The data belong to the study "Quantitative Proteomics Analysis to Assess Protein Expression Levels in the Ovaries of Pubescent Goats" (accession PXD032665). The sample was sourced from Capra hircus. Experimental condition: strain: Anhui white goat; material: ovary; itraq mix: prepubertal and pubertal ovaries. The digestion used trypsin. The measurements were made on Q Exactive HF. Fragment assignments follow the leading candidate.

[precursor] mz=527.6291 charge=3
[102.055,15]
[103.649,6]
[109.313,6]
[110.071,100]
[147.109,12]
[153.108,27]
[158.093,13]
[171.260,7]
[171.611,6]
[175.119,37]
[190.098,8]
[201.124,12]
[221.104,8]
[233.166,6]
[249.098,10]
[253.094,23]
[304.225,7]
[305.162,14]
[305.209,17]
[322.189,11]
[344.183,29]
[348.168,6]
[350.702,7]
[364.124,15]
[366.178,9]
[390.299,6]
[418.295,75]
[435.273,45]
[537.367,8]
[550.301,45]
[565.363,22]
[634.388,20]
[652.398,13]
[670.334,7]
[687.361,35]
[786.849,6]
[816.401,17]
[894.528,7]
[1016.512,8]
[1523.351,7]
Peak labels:
175.119: y(1)
322.189: y(2)
435.273: y(3)
550.301: y(4)
687.361: y(5)
344.183: y(5)++
816.401: y(6)
1016.512: y(8)
418.295: b(1)
565.363: b(2)
652.398: b(3)
894.528: b(5)
158.093: y(1)-NH3
305.162: y(2)-NH3
670.334: y(5)-NH3
634.388: b(3)-H2O
390.299: a(1)
537.367: a(2)
201.124: internal-SL
253.094: internal-HD
366.178: internal-HDI
102.055: Imm-E
110.071: Imm-H
Candidates:
#1 [iTRAQ8plex]-IFSLEHDIFR [99%]
Calculated mass: 1579.8665 Da
Precursor mass error: -0.7 ppm
Share of listed intensity explained: 78%
Cleavages seen: 9 of 9
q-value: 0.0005